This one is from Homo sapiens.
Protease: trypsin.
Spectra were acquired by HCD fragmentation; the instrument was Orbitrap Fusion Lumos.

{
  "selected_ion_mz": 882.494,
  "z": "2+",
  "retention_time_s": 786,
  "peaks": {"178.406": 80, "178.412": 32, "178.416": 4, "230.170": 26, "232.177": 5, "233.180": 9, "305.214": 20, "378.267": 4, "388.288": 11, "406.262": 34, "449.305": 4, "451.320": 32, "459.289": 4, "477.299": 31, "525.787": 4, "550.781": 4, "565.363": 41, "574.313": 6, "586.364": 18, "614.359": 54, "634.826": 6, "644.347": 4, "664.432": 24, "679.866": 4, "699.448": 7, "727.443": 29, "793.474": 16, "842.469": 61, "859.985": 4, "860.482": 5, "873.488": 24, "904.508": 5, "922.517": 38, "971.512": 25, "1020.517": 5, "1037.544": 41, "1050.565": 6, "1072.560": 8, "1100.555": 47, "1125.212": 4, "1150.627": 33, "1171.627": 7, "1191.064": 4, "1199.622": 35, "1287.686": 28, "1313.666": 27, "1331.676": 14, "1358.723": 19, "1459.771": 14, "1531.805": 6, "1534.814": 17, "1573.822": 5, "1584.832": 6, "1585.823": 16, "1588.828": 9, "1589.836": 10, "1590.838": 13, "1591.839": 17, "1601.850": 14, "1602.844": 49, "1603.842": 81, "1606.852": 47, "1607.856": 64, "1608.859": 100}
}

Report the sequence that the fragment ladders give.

At charge 2+, a precursor m/z of 882.494 gives a neutral mass of 1762.973 Da.

y series from the C-terminal end, starting value H2O + H+ (19.018):
y1 451.320: +432.302 = K(+304.21)
y2 565.363: +114.043 = N
y3 664.432: +99.069 = V
y4 793.474: +129.042 = E
y5 922.517: +129.043 = E
y6 1037.544: +115.027 = D
y7 1150.627: +113.083 = L/I
y8 1287.686: +137.059 = H
y9 1358.723: +71.037 = A
The whole peptide (MH+) lies 405.26 above the last y ion, matching T with the terminal +304.21

We read the b series from the N-terminus, starting from a proton (1.007):
b1 406.262: +405.255 = T with the terminal +304.21
b2 477.299: +71.037 = A
b3 614.359: +137.060 = H
b4 727.443: +113.084 = L/I
b5 842.469: +115.026 = D
b6 971.512: +129.043 = E
b7 1100.555: +129.043 = E
b8 1199.622: +99.067 = V
b9 1313.666: +114.044 = N
Interval from the last b ion to the full peptide (MH+ less H2O): 432.30 = K(+304.21)

So the match is (+304.21)-TAHLDEEVNK(+304.21), and its mass works out to 1762.971 Da. Note that the steps do not separate L from I.

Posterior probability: 99%
Matched peaks: {"305.214": "intact tag", "378.267": "a1+", "406.262": "b1+", "449.305": "a2+", "451.320": "y1+", "459.289": "b2-H2O+", "477.299": "b2+", "550.781": "b7++", "565.363": "y2+", "586.364": "a3+", "614.359": "b3+", "644.347": "y8++", "664.432": "y3+", "679.866": "y9++", "699.448": "a4+", "727.443": "b4+", "793.474": "y4+", "842.469": "b5+", "873.488": "p-H2O++", "904.508": "y5-H2O+", "922.517": "y5+", "971.512": "b6+", "1020.517": "y6-NH3+", "1037.544": "y6+", "1072.560": "a7+", "1100.555": "b7+", "1150.627": "y7+", "1171.627": "a8+", "1199.622": "b8+", "1287.686": "y8+", "1313.666": "b9+", "1358.723": "y9+"}